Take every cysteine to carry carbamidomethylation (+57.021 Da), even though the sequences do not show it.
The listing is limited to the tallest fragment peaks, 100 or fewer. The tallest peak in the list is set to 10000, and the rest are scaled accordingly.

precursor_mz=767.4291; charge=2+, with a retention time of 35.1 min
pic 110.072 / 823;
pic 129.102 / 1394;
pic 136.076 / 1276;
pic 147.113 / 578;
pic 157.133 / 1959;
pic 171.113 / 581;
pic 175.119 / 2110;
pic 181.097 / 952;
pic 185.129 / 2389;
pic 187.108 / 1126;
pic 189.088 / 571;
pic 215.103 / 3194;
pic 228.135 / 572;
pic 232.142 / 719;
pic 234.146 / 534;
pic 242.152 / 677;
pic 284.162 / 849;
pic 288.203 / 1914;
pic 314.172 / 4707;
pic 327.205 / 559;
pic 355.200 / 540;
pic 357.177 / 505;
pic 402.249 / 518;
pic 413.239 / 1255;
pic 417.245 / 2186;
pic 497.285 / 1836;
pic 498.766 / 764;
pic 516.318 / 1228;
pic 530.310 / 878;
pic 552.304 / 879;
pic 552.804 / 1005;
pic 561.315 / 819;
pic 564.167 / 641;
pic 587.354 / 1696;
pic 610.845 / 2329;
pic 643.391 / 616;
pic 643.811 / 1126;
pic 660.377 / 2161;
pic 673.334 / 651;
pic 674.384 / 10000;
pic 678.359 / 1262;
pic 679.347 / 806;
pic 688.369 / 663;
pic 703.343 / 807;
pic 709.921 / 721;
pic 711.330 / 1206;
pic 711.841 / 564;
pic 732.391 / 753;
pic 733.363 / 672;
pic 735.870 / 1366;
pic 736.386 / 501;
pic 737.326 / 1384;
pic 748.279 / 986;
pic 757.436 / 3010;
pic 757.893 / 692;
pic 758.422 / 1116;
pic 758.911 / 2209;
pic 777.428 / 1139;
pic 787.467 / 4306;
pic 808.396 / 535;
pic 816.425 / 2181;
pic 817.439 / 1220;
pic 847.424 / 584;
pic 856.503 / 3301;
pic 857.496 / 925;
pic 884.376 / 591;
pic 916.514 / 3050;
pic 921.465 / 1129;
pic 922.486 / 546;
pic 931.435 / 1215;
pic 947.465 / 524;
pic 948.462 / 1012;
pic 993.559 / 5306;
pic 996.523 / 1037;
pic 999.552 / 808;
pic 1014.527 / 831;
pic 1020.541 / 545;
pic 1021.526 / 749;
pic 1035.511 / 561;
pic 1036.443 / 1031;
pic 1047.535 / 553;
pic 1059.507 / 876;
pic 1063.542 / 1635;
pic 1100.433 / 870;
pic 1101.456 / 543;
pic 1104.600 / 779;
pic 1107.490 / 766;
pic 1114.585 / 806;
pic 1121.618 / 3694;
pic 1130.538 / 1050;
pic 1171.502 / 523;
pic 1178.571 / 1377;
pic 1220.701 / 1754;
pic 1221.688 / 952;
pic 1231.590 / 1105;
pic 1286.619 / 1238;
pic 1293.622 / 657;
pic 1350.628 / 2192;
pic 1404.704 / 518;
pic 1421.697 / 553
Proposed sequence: DVVVQHVNIQGLGR
Estimated confidence: very high
Calculated mass: 1532.8423 Da
Cleavages seen: 12 of 13
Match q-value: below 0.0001
Marked peaks: 110.072 = immonium H, 175.119 = y1, 187.108 = a2, 215.103 = b2, 228.135 = int. GLG, 232.142 = y2, 314.172 = b3, 327.205 = int. VVQ, 402.249 = y4, 413.239 = b4, 497.285 = y9^2+, 530.310 = y5, 552.804 = y10-NH3^2+, 561.315 = y10^2+, 610.845 = y11^2+, 643.391 = y6, 660.377 = y12^2+, 678.359 = b6, 709.921 = y13^2+, 757.436 = y7, 758.422 = parent-H2O^2+, 758.911 = parent-NH3^2+, 777.428 = b7, 856.503 = y8, 993.559 = y9, 1104.600 = y10-NH3, 1114.585 = b10-H2O, 1121.618 = y10, 1220.701 = y11
Another precursor seems to contribute: LAGDDM(ox)EISAVELR [z=2] - 185.129 = b2, 242.152 = b3, 288.203 = y2, 357.177 = b4, 417.245 = y3, 516.318 = y4, 587.354 = y5, 674.384 = y6, 748.279 = b7, 787.467 = y7, 916.514 = y8, 1063.542 = y9, 1178.571 = y10, 1350.628 = y12

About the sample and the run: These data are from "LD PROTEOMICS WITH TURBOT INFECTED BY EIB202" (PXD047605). Source organism: Scophthalmus maximus. The sample: material: liver lipid droplets; time: 48 hours post-injection; treatment: PBS injection (control). Proteins were digested with trypsin. Spectra were recorded on Q Exactive HF using HCD fragmentation.